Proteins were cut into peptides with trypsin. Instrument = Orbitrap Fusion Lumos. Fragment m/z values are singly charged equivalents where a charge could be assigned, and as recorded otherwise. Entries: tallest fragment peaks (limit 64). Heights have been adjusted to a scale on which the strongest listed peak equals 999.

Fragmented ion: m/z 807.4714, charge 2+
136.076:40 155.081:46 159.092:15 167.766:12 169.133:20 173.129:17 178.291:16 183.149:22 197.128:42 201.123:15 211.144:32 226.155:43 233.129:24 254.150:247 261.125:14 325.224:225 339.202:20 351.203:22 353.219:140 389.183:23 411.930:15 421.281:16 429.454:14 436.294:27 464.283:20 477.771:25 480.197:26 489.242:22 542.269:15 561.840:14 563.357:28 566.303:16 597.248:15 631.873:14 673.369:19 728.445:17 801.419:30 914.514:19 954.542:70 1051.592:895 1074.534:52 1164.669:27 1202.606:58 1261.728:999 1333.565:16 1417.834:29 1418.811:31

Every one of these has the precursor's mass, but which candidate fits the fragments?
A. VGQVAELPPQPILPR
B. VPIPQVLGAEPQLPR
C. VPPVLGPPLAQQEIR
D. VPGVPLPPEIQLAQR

Chosen: D (VPGVPLPPEIQLAQR). b and y ions with a match: 0 for A, 2 for B, 7 for C and 11 for D.

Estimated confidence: 99%
Interpreted peaks: 728.445 = y6; 954.542 = y8; 477.771 = y8 2+; 1051.592 = y9; 1164.669 = y10; 1261.728 = y11; 1417.834 = y13; 197.128 = b2; 254.150 = b3; 353.219 = b4; 563.357 = b6; 169.133 = a2; 226.155 = a3; 325.224 = a4; 155.081 = internal PG; 183.149 = internal PL-CO; 211.144 = internal PL; 351.203 = internal PGVP